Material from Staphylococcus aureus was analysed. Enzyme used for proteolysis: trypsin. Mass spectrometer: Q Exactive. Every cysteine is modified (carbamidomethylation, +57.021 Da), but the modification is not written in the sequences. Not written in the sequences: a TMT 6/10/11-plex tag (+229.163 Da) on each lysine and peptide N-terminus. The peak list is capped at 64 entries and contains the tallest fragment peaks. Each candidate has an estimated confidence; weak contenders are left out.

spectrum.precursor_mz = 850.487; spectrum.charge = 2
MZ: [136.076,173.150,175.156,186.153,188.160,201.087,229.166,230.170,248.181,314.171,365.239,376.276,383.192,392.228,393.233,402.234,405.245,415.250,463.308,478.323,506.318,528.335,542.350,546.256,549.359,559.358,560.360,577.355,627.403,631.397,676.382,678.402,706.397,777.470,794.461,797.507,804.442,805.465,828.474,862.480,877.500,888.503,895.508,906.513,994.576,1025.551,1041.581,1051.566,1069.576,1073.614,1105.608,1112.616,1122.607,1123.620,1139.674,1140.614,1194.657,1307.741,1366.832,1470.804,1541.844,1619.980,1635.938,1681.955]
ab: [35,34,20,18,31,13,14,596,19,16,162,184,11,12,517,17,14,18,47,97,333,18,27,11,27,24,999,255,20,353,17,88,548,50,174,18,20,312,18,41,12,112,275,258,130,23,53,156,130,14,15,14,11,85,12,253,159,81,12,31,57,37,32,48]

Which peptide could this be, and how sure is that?
- YIAEVTYAPSK: 0.99

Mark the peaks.
immonium Y 136.076 | internal AE 201.087 | tag ion 230.170 | internal IAE 314.171 | a1 365.239 | y1 376.276 | b1 393.233 | y2 463.308 | a2 478.323 | b2 506.318 | y3-H2O 542.350 | a3 549.359 | y3 560.360 | b3 577.355 | y4 631.397 | a4 678.402 | b4 706.397 | a5 777.470 | y5 794.461 | b5 805.465 | y6-H2O 877.500 | b6-H2O 888.503 | y6 895.508 | b6 906.513 | y7 994.576 | a7 1041.581 | b7-H2O 1051.566 | b7 1069.576 | y8-H2O 1105.608 | a8 1112.616 | b8-H2O 1122.607 | y8 1123.620 | b8 1140.614 | y9 1194.657 | y10 1307.741

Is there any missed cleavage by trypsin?
No missed sites.

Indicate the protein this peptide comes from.
Cell division protein DivIB (divIB, A0AAN1ZNK3), residues 324 to 334; number of other genes with the same peptide: 3.

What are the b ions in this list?
b1, b2, b3, b4, b5, b6, b7 and b8.

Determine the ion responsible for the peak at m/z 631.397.
m/z 631.397 represents y4, namely the last 4 residues (APSK), charge 1+.